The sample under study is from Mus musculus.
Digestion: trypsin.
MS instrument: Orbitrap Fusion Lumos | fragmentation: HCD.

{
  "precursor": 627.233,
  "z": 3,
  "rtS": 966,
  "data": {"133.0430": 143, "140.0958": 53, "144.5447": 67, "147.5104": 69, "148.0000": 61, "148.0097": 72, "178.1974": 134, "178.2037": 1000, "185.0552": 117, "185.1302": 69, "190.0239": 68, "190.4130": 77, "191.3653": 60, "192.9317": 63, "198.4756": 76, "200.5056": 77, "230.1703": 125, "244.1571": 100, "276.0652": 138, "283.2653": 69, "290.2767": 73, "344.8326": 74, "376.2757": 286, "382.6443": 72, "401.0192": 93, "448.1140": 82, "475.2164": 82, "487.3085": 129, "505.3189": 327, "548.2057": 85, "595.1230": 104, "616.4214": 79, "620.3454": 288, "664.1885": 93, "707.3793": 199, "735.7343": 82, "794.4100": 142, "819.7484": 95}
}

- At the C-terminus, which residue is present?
  Lysine, symbol K.

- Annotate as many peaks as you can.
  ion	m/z
y2	505.3189
y3	620.3454
y1	376.2757
y4	707.3793
a1	133.0430
y5	794.4100
b2	276.0652
y2-H2O	487.3085
intact tag	230.1703
y2-H2O++	244.1571
b6	664.1885
b4	448.1140

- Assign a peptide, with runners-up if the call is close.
  * C(cam)DGDTDC(cam)M(ox)DSSDEK(tmt)	99%